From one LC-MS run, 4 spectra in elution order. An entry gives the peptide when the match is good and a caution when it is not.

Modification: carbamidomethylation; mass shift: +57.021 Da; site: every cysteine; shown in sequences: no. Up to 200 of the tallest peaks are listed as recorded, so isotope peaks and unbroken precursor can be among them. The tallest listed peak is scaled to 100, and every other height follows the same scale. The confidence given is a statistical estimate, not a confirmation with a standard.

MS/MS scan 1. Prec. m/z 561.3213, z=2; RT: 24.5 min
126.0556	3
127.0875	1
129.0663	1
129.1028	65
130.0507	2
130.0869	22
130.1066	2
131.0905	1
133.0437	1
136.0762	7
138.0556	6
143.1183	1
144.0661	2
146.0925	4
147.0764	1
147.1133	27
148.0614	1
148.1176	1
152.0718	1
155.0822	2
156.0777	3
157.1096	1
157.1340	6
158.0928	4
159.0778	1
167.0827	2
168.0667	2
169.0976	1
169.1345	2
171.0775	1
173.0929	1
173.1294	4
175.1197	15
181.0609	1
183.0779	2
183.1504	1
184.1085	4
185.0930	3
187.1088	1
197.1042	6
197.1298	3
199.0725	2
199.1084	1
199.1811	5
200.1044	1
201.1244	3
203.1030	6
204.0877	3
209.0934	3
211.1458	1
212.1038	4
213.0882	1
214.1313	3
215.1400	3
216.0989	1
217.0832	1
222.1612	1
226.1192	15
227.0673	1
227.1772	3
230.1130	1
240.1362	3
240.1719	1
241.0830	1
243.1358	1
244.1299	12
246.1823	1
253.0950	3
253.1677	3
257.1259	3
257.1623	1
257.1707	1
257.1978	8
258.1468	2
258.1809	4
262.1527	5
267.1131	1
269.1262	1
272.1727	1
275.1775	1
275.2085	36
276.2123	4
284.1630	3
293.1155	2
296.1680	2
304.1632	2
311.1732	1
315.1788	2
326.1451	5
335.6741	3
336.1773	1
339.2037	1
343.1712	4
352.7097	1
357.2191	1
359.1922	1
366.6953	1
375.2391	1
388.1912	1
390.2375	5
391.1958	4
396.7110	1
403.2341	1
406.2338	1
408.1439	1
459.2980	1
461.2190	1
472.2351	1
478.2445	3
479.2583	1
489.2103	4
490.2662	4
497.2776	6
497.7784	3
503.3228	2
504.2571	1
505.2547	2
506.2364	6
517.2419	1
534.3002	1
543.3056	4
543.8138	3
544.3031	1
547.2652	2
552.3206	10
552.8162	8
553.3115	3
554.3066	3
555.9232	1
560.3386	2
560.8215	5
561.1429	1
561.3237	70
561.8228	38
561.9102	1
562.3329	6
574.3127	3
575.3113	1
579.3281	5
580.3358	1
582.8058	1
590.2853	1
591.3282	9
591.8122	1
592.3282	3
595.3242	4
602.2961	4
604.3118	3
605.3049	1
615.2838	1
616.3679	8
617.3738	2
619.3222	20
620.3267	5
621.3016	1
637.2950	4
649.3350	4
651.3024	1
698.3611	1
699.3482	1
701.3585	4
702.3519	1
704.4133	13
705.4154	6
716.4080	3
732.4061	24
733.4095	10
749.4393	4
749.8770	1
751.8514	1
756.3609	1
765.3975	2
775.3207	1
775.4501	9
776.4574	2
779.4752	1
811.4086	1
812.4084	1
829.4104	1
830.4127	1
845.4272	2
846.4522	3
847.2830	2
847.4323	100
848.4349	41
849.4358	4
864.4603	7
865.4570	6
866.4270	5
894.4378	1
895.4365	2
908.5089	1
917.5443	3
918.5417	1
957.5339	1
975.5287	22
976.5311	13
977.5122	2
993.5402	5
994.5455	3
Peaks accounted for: 147.1133 y1 | 275.2085 y2 | 390.2375 y3 | 503.3228 y4 | 779.4752 y6 | 908.5089 y7 | 214.1313 b2 | 343.1712 b3 | 506.2364 b4 | 619.3222 b5 | 732.4061 b6 | 847.4323 b7 | 975.5287 b8 | 129.1028 y1-H2O | 130.0869 y1-NH3 | 257.1978 y2-H2O | 258.1809 y2-NH3 | 197.1042 b2-NH3 | 326.1451 b3-NH3 | 489.2103 b4-NH3 | 602.2961 b5-NH3 | 830.4127 b7-NH3 | 479.2583 b8-H2O++ | 315.1788 a3 | 478.2445 a4 | 591.3282 a5 | 704.4133 a6 | 552.3206 precursor-H2O++ | 561.3237 precursor++ | 199.1811 int. LL-CO | 227.1772 int. LL | 244.1299 int. DK | 293.1155 int. Q[+0.9840]Y | 136.0762 imm Y | 130.1066 y1-H2O iso1 | 131.0905 y1-NH3 iso1 | 148.1176 y1 iso1 | 276.2123 y2 iso1 | 561.8228 precursor++ iso1 | 592.3282 a5 iso1 | 620.3267 b5 iso1 | 705.4154 a6 iso1 | 733.4095 b6 iso1 | 848.4349 b7 iso1 | 849.4358 b7 iso2 | 976.5311 b8 iso1
Potential peptides:
- GRQ[+0.9840]YLLDKK	99%
Error: +3.6 ppm; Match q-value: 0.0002; Measured neutral mass: 1120.628 Da

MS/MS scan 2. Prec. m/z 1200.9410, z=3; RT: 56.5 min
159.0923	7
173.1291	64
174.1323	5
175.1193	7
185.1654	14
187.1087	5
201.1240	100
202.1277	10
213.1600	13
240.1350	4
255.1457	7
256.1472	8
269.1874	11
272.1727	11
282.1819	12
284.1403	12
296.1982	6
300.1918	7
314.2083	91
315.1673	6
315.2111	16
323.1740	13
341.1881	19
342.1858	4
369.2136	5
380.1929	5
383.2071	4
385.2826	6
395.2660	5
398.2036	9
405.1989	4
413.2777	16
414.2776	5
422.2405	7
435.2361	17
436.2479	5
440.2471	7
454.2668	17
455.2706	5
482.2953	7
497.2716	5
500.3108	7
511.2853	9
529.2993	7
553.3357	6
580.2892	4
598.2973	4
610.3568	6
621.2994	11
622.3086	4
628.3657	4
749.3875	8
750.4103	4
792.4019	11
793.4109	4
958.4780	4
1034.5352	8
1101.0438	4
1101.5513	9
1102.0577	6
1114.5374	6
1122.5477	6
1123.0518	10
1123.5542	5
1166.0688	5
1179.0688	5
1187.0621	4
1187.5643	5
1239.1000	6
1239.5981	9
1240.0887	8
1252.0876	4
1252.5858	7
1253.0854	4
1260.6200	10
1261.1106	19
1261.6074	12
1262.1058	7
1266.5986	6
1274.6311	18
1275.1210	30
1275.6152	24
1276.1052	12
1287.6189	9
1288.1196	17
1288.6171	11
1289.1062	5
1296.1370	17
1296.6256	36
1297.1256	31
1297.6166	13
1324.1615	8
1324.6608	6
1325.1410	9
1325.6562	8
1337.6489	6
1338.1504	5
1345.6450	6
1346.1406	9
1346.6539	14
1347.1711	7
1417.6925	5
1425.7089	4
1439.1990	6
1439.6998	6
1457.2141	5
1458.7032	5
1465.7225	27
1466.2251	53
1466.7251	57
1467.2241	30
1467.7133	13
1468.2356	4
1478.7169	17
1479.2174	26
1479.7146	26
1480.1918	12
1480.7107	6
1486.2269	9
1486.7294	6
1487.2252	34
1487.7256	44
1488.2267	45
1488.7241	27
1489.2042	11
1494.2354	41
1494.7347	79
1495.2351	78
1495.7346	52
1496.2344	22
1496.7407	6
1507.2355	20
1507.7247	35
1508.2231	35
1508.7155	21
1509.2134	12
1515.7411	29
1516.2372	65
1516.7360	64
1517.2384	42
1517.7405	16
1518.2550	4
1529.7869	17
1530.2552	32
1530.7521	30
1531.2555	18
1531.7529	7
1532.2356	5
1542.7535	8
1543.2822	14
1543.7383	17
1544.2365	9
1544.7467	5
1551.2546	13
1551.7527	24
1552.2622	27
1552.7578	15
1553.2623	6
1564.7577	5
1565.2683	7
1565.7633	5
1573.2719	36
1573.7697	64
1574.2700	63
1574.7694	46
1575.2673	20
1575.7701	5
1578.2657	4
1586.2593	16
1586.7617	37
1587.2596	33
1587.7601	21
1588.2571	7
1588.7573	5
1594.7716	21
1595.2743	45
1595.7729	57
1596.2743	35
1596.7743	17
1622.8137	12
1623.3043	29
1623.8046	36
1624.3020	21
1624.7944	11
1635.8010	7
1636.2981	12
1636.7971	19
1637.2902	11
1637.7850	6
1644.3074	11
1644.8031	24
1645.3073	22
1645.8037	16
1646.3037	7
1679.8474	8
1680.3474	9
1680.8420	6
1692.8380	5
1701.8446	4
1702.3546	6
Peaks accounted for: 175.1193 y1 | 272.1727 y2 | 435.2361 y3 | 621.2994 y5 | 792.4019 y6 | 1034.5352 y8 | 1122.5477 y18++ | 1187.0621 y19++ | 1296.1370 y21++ | 1487.2252 y24++ | 1515.7411 y25++ | 1551.2546 y26++ | 1594.7716 y27++ | 1644.3074 y28++ | 201.1240 b2 | 314.2083 b3 | 413.2777 b4 | 500.3108 b5 | 628.3657 b7 | 255.1457 y2-NH3 | 1252.0876 y20-NH3++ | 1287.6189 y21-NH3++ | 1478.7169 y24-NH3++ | 1507.2355 y25-NH3++ | 1542.7535 y26-NH3++ | 1586.2593 y27-NH3++ | 1635.8010 y28-NH3++ | 296.1982 b3-H2O | 395.2660 b4-H2O | 482.2953 b5-H2O | 553.3357 b6-H2O | 610.3568 b7-H2O | 173.1291 a2 | 385.2826 a4 | 185.1654 int. IV-CO | 187.1087 int. VS | 213.1600 int. IV | 256.1472 int. PW-CO | 282.1819 int. IVS-H2O | 284.1403 int. PW | 300.1918 int. IVS | 315.1673 int. VSAG | 383.2071 int. PWV | 159.0923 imm W | 174.1323 a2 iso1 | 202.1277 b2 iso1 | 315.2111 b3 iso1 | 414.2776 b4 iso1 | 622.3086 y5 iso1 | 793.4109 y6 iso1 | 1123.0518 y18++ iso1 | 1123.5542 y18++ iso2 | 1187.5643 y19++ iso1 | 1252.5858 y20-NH3++ iso1 | 1253.0854 y20-NH3++ iso2 | 1288.1196 y21-NH3++ iso1 | 1288.6171 y21-NH3++ iso2 | 1479.2174 y24-NH3++ iso1 | 1479.7146 y24-NH3++ iso2 | 1487.7256 y24++ iso1 | 1488.2267 y24++ iso2 | 1488.7241 y24++ iso3 | 1507.7247 y25-NH3++ iso1 | 1508.2231 y25-NH3++ iso2 | 1508.7155 y25-NH3++ iso3 | 1516.2372 y25++ iso1 | 1516.7360 y25++ iso2 | 1517.2384 y25++ iso3 | 1551.7527 y26++ iso1 | 1552.2622 y26++ iso2 | 1552.7578 y26++ iso3 | 1586.7617 y27-NH3++ iso1 | 1587.2596 y27-NH3++ iso2 | 1587.7601 y27-NH3++ iso3 | 1595.2743 y27++ iso1 | 1595.7729 y27++ iso2 | 1596.2743 y27++ iso3 | 1636.2981 y28-NH3++ iso1 | 1636.7971 y28-NH3++ iso2 | 1637.2902 y28-NH3++ iso3 | 1644.8031 y28++ iso1 | 1645.3073 y28++ iso2 | 1645.8037 y28++ iso3
Potential peptides:
- SIIVSAGPWVAFEQSNFRGEMFILEK[+43.0058]GEYPR	65%
- other	35%
Measured neutral mass: 3599.801 Da

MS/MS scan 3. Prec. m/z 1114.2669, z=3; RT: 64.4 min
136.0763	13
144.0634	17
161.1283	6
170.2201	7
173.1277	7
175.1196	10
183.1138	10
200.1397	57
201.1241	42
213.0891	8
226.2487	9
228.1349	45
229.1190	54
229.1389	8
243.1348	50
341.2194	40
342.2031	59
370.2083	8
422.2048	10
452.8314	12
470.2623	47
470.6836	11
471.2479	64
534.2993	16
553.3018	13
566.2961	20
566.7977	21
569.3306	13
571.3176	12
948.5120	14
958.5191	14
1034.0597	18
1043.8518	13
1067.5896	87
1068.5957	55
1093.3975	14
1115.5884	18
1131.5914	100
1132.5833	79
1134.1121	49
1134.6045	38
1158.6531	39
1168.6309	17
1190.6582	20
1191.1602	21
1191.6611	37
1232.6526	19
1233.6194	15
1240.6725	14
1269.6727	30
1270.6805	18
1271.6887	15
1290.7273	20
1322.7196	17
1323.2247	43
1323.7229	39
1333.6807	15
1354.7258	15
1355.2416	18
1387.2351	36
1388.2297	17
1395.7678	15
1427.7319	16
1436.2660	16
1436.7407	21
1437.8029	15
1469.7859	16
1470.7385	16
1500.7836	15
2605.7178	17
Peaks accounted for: 175.1196 y1 | 1131.5914 y11 | 566.2961 y11++ | 1333.6807 y13 | 1470.7385 y14 | 1034.0597 y19++ | 1134.1121 y21++ | 1190.6582 y22++ | 1322.7196 y24++ | 1436.2660 y26++ | 1500.7836 y27++ | 228.1349 b2 | 341.2194 b3 | 470.2623 b4 | 569.3306 b5 | 1067.5896 y11-CH4SO | 534.2993 y11-CH4SO++ | 1168.6309 y12-CH4SO | 1158.6531 y22-CH4SO++ | 200.1397 a2 | 342.2031 int. LEV | 136.0763 imm Y | 229.1389 b2 iso1 | 566.7977 y11++ iso1 | 1068.5957 y11-CH4SO iso1 | 1134.6045 y21++ iso1 | 1191.1602 y22++ iso1 | 1191.6611 y22++ iso2 | 1323.2247 y24++ iso1 | 1323.7229 y24++ iso2
Potential peptides:
- NLLEVQTYISILQQ[+0.9840]IIHTTPPASIVTSGM[+15.9949]R	35%
- NLLEVQTYISILQ[+0.9840]QIIHTTPPASIVTSGM[+15.9949]R	35%
- NLLEVQTYISILQ[+0.9840]QIIHTTP[+15.9949]PASIVTSGMR	10%
- NLLEVQTYISILQ[+0.9840]QIIHTTPP[+15.9949]ASIVTSGMR	10%
- other	10%
Measured neutral mass: 3339.779 Da

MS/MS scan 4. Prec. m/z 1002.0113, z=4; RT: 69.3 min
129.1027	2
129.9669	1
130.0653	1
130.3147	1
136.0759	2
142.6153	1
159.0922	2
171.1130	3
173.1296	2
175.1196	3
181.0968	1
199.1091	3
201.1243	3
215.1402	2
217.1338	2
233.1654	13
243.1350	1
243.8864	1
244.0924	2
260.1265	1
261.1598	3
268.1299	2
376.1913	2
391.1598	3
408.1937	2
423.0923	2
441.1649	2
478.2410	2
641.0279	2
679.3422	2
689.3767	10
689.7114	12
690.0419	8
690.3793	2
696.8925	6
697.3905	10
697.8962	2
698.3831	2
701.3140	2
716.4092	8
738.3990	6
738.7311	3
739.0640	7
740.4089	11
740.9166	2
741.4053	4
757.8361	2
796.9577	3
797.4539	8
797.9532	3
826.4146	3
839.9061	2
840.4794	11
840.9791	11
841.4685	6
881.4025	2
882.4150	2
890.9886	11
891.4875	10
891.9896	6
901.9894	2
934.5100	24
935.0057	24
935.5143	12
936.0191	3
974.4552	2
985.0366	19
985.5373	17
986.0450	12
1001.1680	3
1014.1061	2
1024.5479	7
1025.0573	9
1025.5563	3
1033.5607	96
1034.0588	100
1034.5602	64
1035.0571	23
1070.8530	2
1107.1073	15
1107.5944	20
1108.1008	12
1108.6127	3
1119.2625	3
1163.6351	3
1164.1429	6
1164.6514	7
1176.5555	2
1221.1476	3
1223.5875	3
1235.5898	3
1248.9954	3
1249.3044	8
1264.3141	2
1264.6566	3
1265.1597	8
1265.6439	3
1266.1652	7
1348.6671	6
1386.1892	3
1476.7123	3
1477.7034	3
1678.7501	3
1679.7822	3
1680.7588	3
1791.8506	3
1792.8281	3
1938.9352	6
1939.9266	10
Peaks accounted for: 175.1196 y1 | 716.4092 y6 | 696.8925 y11++ | 740.4089 y12++ | 796.9577 y13++ | 840.4794 y14++ | 890.9886 y15++ | 934.5100 y16++ | 985.0366 y17++ | 1033.5607 y18++ | 689.3767 y18+++ | 1107.1073 y19++ | 738.3990 y19+++ | 1163.6351 y20++ | 1221.1476 y21++ | 261.1598 b2 | 376.1913 b3 | 1235.5898 b10 | 1348.6671 b11 | 1477.7034 b12 | 1679.7822 b14 | 1792.8281 b15 | 1939.9266 b16 | 1024.5479 y18-H2O++ | 233.1654 a2 | 171.1130 int. PT-CO | 173.1296 int. SL-CO | 181.0968 int. PT-H2O | 199.1091 int. PT | 201.1243 int. SL | 215.1402 int. LE-CO | 243.1350 int. LE | 408.1937 int. PFY | 136.0759 imm Y | 689.7114 y18+++ iso1 | 690.0419 y18+++ iso2 | 690.3793 y18+++ iso3 | 697.3905 y11++ iso1 | 697.8962 y11++ iso2 | 738.7311 y19+++ iso1 | 739.0640 y19+++ iso2 | 740.9166 y12++ iso1 | 840.9791 y14++ iso1 | 891.4875 y15++ iso1 | 891.9896 y15++ iso2 | 935.0057 y16++ iso1 | 935.5143 y16++ iso2 | 936.0191 y16++ iso3 | 985.5373 y17++ iso1 | 986.0450 y17++ iso2 | 1025.0573 y18-H2O++ iso1 | 1025.5563 y18-H2O++ iso2 | 1034.0588 y18++ iso1 | 1034.5602 y18++ iso2 | 1035.0571 y18++ iso3 | 1164.1429 y20++ iso1 | 1164.6514 y20++ iso2
Potential peptides:
- LFDQ[+0.9840]FFGEHLLESDLFPTSTSLSPFYLRPPSFLR	85%
- other	15%
Error: +3.1 ppm; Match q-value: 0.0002; Measured neutral mass: 4004.016 Da

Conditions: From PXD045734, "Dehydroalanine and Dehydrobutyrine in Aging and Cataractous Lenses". The sample was prepared from Homo sapiens. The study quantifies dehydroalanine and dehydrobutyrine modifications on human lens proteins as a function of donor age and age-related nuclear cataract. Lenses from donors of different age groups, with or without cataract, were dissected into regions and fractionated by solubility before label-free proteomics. Experimental condition: material: lens fiber cells; extract: urea-insoluble fraction; lens region: inner nucleus. Digest: trypsin. The mass spectrometer used was Q Exactive, with HCD as the fragmentation method.